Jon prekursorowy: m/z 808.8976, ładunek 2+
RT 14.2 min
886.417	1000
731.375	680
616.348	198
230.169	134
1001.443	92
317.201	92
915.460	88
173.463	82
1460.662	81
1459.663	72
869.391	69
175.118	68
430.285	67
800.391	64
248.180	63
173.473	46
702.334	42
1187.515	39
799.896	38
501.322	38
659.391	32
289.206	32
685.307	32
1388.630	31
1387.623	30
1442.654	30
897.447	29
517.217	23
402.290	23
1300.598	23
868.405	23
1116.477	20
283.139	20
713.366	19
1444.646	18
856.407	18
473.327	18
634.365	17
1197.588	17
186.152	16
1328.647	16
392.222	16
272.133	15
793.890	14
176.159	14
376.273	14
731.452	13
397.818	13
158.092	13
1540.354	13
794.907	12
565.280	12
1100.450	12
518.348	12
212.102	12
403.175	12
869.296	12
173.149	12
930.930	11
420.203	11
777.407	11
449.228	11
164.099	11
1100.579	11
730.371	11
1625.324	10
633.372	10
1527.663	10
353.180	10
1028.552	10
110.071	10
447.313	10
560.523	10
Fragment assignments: {"y1": 175.118, "y3": 420.203, "y6": 702.334, "y8": 886.417, "y9": 1001.443, "y10": 1116.477, "y11": 1187.515, "y12": 1300.598, "b1": 317.201, "b2": 430.285, "b3": 501.322, "b4": 616.348, "b5": 731.375, "b7": 915.460, "b10": 1197.588, "y1-NH3": 158.092, "y2-NH3": 272.133, "y3-NH3": 403.175, "y4-NH3": 517.217, "y6-NH3": 685.307, "y8-H2O": 868.405, "y8-NH3": 869.391, "b5-H2O": 713.366, "b7-H2O": 897.447, "a1": 289.206, "a2": 402.290, "a3": 473.327, "p-H2O++": 799.896, "int(PAN)": 283.139, "int(PSPA)": 353.180, "whole tag": 230.169, "p-H2O++ isotope": 800.391}
Candidates, best first:
- [TMT6plex]-SLADDPSPANMNR, 99%
Calculated monoisotopic mass: 1615.7827 Da; Precursor mass error: -1.3 ppm; Bonds covered: 8 of 12; Species: Chaetomium thermophilum; Precursor neutral mass: 1615.781 Da; Order taken from the database: P6-S7, P8-N10, M11-N12

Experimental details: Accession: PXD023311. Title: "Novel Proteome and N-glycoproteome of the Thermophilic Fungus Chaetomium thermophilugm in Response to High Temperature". This sample is of Thermochaetoides thermophila origin. The sample: strain: CGMCC 3.17990; material: mycelium; medium: CCM medium; time: 3 days growth; temperature: 30, 50 and 55 °C mixed in one TMT set; fraction: 8. Cleaved with trypsin. Fragment spectra were generated by HCD and measured on Q Exactive Plus.